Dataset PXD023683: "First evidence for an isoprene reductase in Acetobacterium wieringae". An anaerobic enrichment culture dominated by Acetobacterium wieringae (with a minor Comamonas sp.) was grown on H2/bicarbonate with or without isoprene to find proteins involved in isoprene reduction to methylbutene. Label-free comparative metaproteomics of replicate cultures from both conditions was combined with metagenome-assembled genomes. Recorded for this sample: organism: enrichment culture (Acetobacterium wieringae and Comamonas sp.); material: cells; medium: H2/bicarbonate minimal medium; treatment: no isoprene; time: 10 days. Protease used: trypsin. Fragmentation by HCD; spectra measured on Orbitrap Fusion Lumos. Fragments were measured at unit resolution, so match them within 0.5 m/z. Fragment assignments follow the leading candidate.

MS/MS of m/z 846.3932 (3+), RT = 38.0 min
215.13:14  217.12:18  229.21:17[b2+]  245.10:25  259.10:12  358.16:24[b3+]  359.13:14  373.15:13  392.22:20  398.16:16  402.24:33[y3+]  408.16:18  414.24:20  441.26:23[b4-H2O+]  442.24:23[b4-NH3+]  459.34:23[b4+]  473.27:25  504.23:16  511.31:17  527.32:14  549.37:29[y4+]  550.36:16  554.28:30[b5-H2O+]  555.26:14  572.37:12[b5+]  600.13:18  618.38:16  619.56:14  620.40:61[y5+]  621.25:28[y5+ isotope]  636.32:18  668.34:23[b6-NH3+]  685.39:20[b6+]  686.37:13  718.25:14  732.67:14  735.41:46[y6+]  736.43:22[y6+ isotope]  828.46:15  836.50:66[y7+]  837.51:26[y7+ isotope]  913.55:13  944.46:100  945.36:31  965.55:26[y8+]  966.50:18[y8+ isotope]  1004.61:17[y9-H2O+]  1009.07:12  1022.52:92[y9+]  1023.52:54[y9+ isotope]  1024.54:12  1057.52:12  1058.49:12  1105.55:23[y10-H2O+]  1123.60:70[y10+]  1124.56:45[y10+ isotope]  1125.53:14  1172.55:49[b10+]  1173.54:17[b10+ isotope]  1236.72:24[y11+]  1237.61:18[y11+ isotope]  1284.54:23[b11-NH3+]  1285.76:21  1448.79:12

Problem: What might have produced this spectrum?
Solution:
  NNETLLDENEELTGETDAFLNR (99%)

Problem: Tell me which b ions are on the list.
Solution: b2, b3, b4, b5, b6 and b10.

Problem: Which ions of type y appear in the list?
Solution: y3, y4, y5, y6, y7, y8, y9, y10 and y11.

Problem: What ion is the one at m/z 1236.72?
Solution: The ion at m/z 1236.72 is y11+, corresponding to the last 11 residues (LTGETDAFLNR), charge 1+.